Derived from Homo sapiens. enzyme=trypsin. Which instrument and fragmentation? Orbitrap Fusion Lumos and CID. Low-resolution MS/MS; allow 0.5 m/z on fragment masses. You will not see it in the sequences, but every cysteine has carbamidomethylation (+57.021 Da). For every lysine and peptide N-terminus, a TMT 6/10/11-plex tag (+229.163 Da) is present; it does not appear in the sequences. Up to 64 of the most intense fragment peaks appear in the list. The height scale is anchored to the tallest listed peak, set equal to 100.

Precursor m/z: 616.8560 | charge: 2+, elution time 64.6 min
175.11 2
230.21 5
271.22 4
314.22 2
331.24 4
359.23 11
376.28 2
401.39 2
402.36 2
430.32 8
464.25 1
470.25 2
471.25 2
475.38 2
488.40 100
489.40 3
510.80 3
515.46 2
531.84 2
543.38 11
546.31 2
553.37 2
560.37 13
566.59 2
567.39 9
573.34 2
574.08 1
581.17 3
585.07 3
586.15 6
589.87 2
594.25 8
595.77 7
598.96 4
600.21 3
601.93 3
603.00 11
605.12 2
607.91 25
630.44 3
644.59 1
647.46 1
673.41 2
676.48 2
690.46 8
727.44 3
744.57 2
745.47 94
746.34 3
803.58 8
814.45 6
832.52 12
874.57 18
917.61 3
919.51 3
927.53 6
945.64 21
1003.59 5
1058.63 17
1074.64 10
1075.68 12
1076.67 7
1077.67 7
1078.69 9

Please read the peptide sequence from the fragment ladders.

In neutral form, the 2+ precursor at m/z 616.8560 has a mass of 1231.697 Da.

y series (read from the C-terminus; start 19.018, water plus a proton):
y 401.39: +382.37 = unidentified residues
y 488.40: +87.01 = S
y 690.46: +202.06 = possibly A + M, or D + S, or T + T
y 803.58: +113.12 = L/I
y 874.57: +70.99 = A
From: last y ion; to: whole peptide (MH+); difference: 358.13 = E with the terminal +229.16

b ladder as read from the N-terminus, with a proton (1.007) as the base:
b1 359.23: +358.22 = E with the terminal +229.16
b2 430.32: +71.09 = A
b3 543.38: +113.06 = L/I
b4 630.44: +87.06 = S
b5 745.47: +115.03 = D
b6 832.52: +87.05 = S
b7 945.64: +113.12 = L/I
b8 1058.63: +112.99 = L/I
Mass difference, last b ion to MH+ minus H2O: 156.06 = R

EAISDSLLR, calculated mass 1231.698 Da, is the peptide that was matched. The steps do not tell L from I, so the letters chosen there are not shown by the ladders.

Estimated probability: 99%
Peaks accounted for:
| m/z | ion |
|---|---|
| 401.39 | y(3) |
| 488.40 | y(4) |
| 690.46 | y(6) |
| 803.58 | y(7) |
| 874.57 | y(8) |
| 359.23 | b(1) |
| 430.32 | b(2) |
| 543.38 | b(3) |
| 630.44 | b(4) |
| 745.47 | b(5) |
| 832.52 | b(6) |
| 945.64 | b(7) |
| 1058.63 | b(8) |
| 271.22 | y(2)-NH3 |
| 727.44 | b(5)-H2O |
| 814.45 | b(6)-H2O |
| 927.53 | b(7)-H2O |
| 331.24 | a(1) |
| 515.46 | a(3) |
| 917.61 | a(7) |
| 607.91 | prec-H2O++ |
| 489.40 | y(4) isotope |
| 746.34 | b(5) isotope |